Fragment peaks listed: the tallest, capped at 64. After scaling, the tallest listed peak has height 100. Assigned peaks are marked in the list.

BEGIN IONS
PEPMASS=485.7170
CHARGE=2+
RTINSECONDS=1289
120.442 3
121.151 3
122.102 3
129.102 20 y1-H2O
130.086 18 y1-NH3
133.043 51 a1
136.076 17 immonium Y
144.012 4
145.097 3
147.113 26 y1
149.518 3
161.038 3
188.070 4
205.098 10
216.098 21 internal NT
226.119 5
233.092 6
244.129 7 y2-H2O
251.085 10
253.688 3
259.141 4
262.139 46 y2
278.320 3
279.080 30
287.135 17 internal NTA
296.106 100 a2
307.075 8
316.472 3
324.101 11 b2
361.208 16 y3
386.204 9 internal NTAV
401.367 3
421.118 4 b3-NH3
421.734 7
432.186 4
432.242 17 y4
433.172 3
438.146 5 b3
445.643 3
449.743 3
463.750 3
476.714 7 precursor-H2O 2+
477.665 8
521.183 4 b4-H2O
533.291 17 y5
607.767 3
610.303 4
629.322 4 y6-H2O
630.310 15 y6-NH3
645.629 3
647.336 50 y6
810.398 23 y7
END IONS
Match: C(+57.02)YNTAVDK [99%]
Molecular formula: C40H63N11O15S | Calculated monoisotopic mass: 969.4226 Da | Precursor mass error: -3.2 ppm | Bonds covered: 7 of 7 | Source protein: Uncharacterized protein LOC113498627 (LOC113498627, A0A7E5W1L2) | Position in protein: 1469-1476 | Taxon: Trichoplusia ni | Neutral mass: 969.419 Da

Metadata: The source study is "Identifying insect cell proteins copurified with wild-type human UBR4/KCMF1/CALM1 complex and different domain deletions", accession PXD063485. Material from Trichoplusia ni was analysed. Sample details: strain: High Five cells; material: purified recombinant human UBR4/KCMF1/CALM1 complex with copurified insect proteins; extract: HisTrap affinity and size-exclusion purification. The digestion used trypsin. The spectra come from Orbitrap Exploris 480, and fragmentation was by HCD.